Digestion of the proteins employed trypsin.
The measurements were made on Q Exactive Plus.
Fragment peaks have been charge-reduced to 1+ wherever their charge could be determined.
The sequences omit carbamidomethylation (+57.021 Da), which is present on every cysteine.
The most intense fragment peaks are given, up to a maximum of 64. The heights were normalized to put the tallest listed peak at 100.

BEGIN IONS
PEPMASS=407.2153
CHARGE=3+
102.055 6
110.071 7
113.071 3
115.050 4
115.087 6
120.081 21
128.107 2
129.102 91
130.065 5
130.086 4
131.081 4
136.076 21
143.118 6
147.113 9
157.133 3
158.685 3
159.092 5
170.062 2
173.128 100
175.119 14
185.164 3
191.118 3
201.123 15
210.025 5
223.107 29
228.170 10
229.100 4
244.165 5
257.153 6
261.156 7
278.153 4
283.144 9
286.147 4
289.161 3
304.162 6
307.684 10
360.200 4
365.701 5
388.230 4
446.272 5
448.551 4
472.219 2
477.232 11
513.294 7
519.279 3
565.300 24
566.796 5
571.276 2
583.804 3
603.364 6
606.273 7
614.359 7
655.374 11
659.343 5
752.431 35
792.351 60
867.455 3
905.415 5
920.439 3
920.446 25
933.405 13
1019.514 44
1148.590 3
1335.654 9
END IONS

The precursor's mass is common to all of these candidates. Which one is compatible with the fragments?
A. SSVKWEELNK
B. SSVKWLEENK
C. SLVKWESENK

SLVKWESENK, candidate C. Matched b and y ions: 4 for A, 4 for B and 11 for C.

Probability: 99%
Peak identities: imm. E = 102.055; y1-H2O = 129.102; y1-NH3 = 130.086; y2++ = 131.081; y1 = 147.113; imm. W = 159.092; a2 = 173.128; b2 = 201.123; internal VK = 228.170; y2 = 261.156; b5++ = 307.684; y4 = 477.232; y5 = 606.273; b5 = 614.359; y6 = 792.351; y7 = 920.446; y8 = 1019.514